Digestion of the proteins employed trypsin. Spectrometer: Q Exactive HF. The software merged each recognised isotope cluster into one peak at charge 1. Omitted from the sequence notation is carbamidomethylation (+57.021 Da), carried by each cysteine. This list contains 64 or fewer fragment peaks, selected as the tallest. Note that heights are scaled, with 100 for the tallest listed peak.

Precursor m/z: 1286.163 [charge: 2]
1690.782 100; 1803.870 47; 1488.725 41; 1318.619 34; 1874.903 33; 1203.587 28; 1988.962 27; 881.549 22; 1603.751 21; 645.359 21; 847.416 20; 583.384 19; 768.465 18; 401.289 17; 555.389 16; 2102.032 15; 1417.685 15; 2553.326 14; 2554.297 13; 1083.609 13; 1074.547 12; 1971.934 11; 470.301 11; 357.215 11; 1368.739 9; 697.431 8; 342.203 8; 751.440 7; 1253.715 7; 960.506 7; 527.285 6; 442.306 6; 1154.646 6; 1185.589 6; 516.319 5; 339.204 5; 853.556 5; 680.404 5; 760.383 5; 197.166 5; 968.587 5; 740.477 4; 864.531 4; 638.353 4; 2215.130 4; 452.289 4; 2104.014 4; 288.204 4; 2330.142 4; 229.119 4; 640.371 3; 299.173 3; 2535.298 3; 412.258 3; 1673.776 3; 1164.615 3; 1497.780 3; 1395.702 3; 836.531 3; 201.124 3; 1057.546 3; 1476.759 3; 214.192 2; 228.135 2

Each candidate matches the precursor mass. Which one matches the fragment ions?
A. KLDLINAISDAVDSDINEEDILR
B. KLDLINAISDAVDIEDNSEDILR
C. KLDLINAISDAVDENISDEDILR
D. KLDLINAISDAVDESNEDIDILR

C fits best.

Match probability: 99%
Peak identities:
* 201.12 = int IS
* 214.19 = a2+
* 228.14 = int IN
* 229.12 = int LD
* 288.20 = y2+
* 299.17 = int INA
* 339.20 = b3-H2O+
* 342.20 = int LDL
* 357.22 = b3+
* 401.29 = y3+
* 412.26 = int LINA
* 442.31 = a4+
* 452.29 = b4-H2O+
* 470.30 = b4+
* 516.32 = y4+
* 555.39 = a5+
* 583.38 = b5+
* 645.36 = y5+
* 680.40 = b6-NH3+
* 697.43 = b6+
* 751.44 = b7-NH3+
* 760.38 = y6+
* 768.47 = b7+
* 847.42 = y7+
* 853.56 = a8+
* 864.53 = b8-NH3+
* 881.55 = b8+
* 960.51 = y8+
* 968.59 = b9+
* 1074.55 = y9+
* 1083.61 = b10+
* 1154.65 = b11+
* 1185.59 = y10-H2O+
* 1203.59 = y10+
* 1253.72 = b12+
* 1318.62 = y11+
* 1368.74 = b13+
* 1417.69 = y12+
* 1488.73 = y13+
* 1497.78 = b14+
* 1603.75 = y14+
* 1690.78 = y15+
* 1803.87 = y16+
* 1874.90 = y17+
* 1971.93 = y18-NH3+
* 1988.96 = y18+
* 2102.03 = y19+
* 2215.13 = y20+
* 2330.14 = y21+